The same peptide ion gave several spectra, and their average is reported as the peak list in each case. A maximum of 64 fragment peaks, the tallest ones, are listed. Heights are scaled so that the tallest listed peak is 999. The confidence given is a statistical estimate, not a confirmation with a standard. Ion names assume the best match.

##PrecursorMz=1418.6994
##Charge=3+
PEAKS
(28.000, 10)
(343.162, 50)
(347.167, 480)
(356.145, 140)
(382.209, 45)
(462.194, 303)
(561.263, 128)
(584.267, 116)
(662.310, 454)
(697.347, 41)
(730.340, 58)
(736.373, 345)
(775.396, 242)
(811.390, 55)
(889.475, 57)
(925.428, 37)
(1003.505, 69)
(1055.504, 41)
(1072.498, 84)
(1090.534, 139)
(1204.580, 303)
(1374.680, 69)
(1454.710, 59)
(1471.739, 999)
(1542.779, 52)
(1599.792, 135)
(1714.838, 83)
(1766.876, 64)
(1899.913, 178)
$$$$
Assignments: {"y3": 347.167, "y4": 462.194, "y5": 561.263, "y6": 662.310, "y7": 775.396, "y9": 1003.505, "y10": 1090.534, "y11": 1204.580, "y13": 1374.680, "y14": 1471.739, "y14^2": 736.373, "y15": 1542.779, "y16": 1599.792, "y19": 1899.913, "b3": 343.162, "b7": 811.390, "b8": 925.428, "b9": 1072.498, "b16": 1766.876, "y14-NH3": 1454.710, "int(PEE)": 356.145, "int(PGIN)": 382.209, "int(PGINSD)": 584.267, "int(PEELNF)": 730.340}
Candidate: DNLPEELNFKPVADAIFN[Deamidated]GGLVGENGAPGINSDIITVDGDR
Confidence in the match: 70%
Close rivals: DNLPEELNFKPVADAIFNGGLVGEN[Deamidated]GAPGINSDIITVDGDR (prob. 15%)
Protein: Periplasmic chaperone PpiD (ppiD, P0ADY1)
Position in protein: 422-462
Species: Escherichia coli

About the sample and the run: The sample analysed here came from Escherichia coli. Which fragmentation method? HCD.